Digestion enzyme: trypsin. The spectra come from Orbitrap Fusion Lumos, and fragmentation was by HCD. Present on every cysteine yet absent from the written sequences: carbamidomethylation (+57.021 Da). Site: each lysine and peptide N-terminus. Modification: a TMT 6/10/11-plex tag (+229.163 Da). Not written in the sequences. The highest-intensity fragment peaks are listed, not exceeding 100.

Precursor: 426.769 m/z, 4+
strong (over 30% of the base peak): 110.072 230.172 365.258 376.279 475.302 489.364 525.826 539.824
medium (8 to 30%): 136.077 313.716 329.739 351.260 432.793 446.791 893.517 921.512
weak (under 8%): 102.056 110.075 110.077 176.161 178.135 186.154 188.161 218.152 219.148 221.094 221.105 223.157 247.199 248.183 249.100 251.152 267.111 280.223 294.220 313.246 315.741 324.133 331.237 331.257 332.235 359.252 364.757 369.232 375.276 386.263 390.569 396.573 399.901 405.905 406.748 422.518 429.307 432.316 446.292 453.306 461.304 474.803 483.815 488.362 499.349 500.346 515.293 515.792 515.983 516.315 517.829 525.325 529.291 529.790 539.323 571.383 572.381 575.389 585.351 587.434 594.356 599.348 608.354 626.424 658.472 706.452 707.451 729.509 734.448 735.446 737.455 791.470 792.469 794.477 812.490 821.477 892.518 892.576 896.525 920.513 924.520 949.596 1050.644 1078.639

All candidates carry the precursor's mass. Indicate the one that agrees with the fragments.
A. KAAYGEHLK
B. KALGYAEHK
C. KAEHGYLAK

Best fit: A
Match counts for b and y ions: 20 for A, 5 for B and 5 for C.

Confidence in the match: 99%
Ions assigned:
imm. E: 102.056
imm. H: 110.072
imm. Y: 136.077
int YG: 221.094
int HL-28: 223.157
whole tag: 230.172
int EH-18: 249.100
int HL: 251.152
int EH: 267.111
b1^2: 294.220
y3^2: 313.716
int GEH: 324.133
b2^2: 329.739
y1-17: 359.252
b3^2: 365.258
y4-18^2: 369.232
y1: 376.279
b7^3: 405.905
y5^2: 406.748
prec-17^4: 422.518
b4^2: 446.791
b5^2: 475.302
y2: 489.364
b6^2: 539.824
b1: 587.434
b7-18^2: 599.348
b7^2: 608.354
y3: 626.424
b2: 658.472
b3: 729.509
y4-18: 737.455
y5-18: 794.477
y5: 812.490
b4: 892.576
b5: 949.596
a6: 1050.644
b6: 1078.639